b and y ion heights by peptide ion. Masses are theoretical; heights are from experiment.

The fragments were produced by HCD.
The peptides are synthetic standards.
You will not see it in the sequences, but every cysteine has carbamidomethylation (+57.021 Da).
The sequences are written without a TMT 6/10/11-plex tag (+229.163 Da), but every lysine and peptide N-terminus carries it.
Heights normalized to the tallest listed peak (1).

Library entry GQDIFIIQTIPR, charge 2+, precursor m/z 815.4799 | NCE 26
<peaks>
175.12 [0.05] y1
272.17 [0.20] y2
287.19 [0.07] b1
385.26 [0.05] y3
415.25 [0.11] b2
486.30 [0.06] y4
530.28 [1.00] b3
614.36 [0.22] y5
643.36 [0.19] b4
727.45 [0.12] y6
790.43 [0.14] b5
903.51 [0.22] b6
987.60 [0.18] y8
1016.60 [0.14] b7
1100.68 [0.63] y9
1144.66 [0.05] b8
1215.71 [0.08] y10
1245.70 [0.06] b9
1343.77 [0.03] y11
1358.79 [0.09] b10
1455.84 [0.02] b11
</peaks>

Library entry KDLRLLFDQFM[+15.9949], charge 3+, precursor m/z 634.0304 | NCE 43
<peaks>
166.05 [0.56] y1
313.12 [0.14] y2
351.73 [0.32] b2++
408.27 [0.05] b3++
486.32 [0.09] b4++
542.87 [0.03] b5++
599.41 [0.07] b6++
672.94 [0.04] b7++
702.46 [0.38] b2
730.46 [1.00] b8++
794.48 [0.18] b9++
</peaks>

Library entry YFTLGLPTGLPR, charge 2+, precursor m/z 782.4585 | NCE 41
<peaks>
175.12 [0.20] y1
272.17 [0.36] y2
385.26 [0.06] y3
393.23 [0.63] b1
442.28 [0.12] y4
540.30 [0.35] b2
543.32 [0.02] y5
640.38 [0.30] y6
641.35 [0.44] b3
753.46 [0.06] y7
754.43 [0.20] b4
810.48 [0.26] y8
811.46 [1.00] b5
923.57 [0.18] y9
924.54 [0.54] b6
1024.61 [0.20] y10
1122.64 [0.03] b8
1171.68 [0.26] y11
1179.66 [0.04] b9
</peaks>

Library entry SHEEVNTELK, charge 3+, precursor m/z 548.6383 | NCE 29
<peaks>
292.16 [0.16] b3++
356.68 [1.00] b4++
360.23 [0.02] y4++
376.28 [0.61] y1
406.21 [0.52] b5++
454.26 [0.13] b2
463.23 [0.68] b6++
489.36 [0.80] y2
513.76 [0.30] b7++
578.28 [0.28] b8++
583.30 [0.10] b3
618.40 [0.39] y3
712.35 [0.27] b4
719.45 [0.37] y4
811.41 [0.30] b5
833.49 [0.32] y5
925.46 [0.14] b6
932.56 [0.06] y6
</peaks>

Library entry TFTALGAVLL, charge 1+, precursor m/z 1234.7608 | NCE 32
<peaks>
331.22 [0.18] b1
415.29 [0.04] y4
478.29 [0.21] b2
579.33 [0.37] b3
650.37 [0.81] b4
763.46 [0.55] b5
820.48 [0.69] b6
891.51 [1.00] b7
990.58 [0.69] b8
1103.67 [0.28] b9
</peaks>

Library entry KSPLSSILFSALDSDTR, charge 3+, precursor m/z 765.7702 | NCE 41
<peaks>
175.12 [0.14] y1
276.17 [1.00] y2
294.22 [0.04] b1++
337.73 [0.14] b2++
386.26 [0.02] b3++
391.19 [0.01] y3
442.80 [0.20] b4++
478.23 [0.26] y4
486.32 [0.41] b5++
529.83 [0.79] b6++
586.38 [0.36] b7++
587.43 [0.05] b1
593.25 [0.06] y5
642.92 [0.24] b8++
674.46 [0.05] b2
706.34 [0.05] y6
716.45 [0.04] b9++
759.97 [0.02] b10++
777.37 [0.06] y7
864.41 [0.15] y8
884.60 [0.02] b4
971.63 [0.02] b5
1011.47 [0.13] y9
1058.66 [0.05] b6
1124.56 [0.07] y10
1171.75 [0.02] b7
1284.83 [0.01] b8
1324.67 [0.01] y12
1411.71 [0.02] y13
</peaks>

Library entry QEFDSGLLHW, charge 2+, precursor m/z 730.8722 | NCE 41
<peaks>
205.10 [0.03] y1
342.16 [0.23] y2
358.23 [0.15] b1
487.27 [0.26] b2
634.34 [0.13] b3
749.37 [0.43] b4
836.40 [0.22] b5
893.42 [1.00] b6
1006.50 [0.48] b7
1119.59 [0.08] b8
</peaks>